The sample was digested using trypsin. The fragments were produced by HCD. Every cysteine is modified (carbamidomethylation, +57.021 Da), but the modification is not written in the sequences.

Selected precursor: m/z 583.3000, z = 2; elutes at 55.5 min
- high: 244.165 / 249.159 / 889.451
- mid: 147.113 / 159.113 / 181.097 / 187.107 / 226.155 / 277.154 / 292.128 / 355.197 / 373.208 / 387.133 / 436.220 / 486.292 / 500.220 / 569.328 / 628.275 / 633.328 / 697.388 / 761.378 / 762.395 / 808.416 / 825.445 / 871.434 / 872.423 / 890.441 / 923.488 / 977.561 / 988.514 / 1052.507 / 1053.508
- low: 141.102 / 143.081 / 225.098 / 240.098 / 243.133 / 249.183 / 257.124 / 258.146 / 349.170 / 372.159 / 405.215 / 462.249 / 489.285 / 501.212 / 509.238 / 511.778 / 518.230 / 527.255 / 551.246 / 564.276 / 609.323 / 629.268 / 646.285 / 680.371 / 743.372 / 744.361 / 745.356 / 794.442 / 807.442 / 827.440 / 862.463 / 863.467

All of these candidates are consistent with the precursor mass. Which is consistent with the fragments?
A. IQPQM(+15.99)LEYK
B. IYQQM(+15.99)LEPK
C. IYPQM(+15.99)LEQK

Answer: B
Matches (b and y ions) = 2 for A, 9 for B and 5 for C.

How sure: 0.99
Ions assigned: y1 = 147.113; y2-H2O = 226.155; internal LE = 243.133; y2 = 244.165; a2 = 249.159; internal QQ = 257.124; b2 = 277.154; internal YQ = 292.128; y3-H2O = 355.197; y3 = 373.208; b3 = 405.215; y7-H2O^2 = 436.220; y4 = 486.292; internal QM(+15.99)LE = 518.230; y5-CH4SO = 569.328; y5 = 633.328; y6-CH4SO = 697.388; y6-H2O = 743.372; y6-NH3 = 744.361; y7-CH4SO = 825.445; y7-H2O = 871.434; y7-NH3 = 872.423; y7 = 889.451; y8-CH4SO = 988.514; y8 = 1052.507; y8+i = 1053.508